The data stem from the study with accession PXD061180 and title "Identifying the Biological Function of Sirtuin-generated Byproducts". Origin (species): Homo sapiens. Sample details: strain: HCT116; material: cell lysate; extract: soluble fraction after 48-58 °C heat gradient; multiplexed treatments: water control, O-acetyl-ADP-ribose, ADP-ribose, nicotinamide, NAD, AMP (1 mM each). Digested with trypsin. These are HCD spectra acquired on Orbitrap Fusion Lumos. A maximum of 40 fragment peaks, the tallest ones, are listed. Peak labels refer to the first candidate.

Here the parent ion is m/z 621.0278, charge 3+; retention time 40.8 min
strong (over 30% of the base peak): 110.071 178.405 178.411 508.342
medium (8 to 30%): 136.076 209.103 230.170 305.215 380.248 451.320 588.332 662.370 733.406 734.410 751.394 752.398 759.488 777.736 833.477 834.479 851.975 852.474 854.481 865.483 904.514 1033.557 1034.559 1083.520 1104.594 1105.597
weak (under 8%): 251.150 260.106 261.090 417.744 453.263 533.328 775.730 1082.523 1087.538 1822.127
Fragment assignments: 508.342 -> y2, 110.071 -> imm(H), 733.406 -> b4, 451.320 -> y1, 662.370 -> b3, 305.215 -> cleaved tag, 533.328 -> b2
Interpretation: [+304.2071]-LDEAVAEAHLGK[+304.2071] (fairly confident)
PTMs: a TMTpro tag on the N-terminus and a TMTpro tag on K12
Calculated monoisotopic mass: 1860.0602 Da
Matched intensity: 23%
Cleavages seen: 5 of 11
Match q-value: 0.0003
Source protein: Adenosylhomocysteinase (AHCY, P23526)
Residues: 390-401
Organism: Homo sapiens